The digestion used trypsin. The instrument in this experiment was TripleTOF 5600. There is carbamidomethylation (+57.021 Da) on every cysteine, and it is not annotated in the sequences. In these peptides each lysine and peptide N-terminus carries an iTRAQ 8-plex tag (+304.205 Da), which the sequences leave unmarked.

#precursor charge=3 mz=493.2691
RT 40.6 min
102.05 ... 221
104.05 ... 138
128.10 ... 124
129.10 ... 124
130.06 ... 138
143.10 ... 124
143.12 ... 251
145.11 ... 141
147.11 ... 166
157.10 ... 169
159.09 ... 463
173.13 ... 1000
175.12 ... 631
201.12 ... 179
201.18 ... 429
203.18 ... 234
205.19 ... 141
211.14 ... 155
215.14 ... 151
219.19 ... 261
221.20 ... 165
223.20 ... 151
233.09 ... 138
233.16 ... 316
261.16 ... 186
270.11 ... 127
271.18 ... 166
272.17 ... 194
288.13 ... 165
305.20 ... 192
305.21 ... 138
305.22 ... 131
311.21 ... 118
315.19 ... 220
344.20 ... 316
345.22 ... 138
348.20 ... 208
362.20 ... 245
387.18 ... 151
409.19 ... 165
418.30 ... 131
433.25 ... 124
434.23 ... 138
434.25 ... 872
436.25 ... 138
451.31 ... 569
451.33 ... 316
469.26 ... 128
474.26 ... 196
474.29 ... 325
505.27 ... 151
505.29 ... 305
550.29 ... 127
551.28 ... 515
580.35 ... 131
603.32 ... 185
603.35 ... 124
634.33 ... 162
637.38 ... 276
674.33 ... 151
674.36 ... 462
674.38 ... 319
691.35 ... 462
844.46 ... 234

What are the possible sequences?
1. EAEGIAEWLR (0.99)

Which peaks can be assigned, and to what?
159.09 imm W, 175.12 y1+, 434.25 b1+, 505.29 b2+, 603.32 y4+, 634.33 b3+, 674.36 y5+, 691.35 b4+, 844.46 y7+

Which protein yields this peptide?
protein disulfide-isomerase (PDIA2, A0ABI7WNV4), residues 142 to 151.

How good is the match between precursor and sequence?
The mass error is -1.7 ppm, as the calculated m/z is 493.2699.

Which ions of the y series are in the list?
y1, y4, y5 and y7.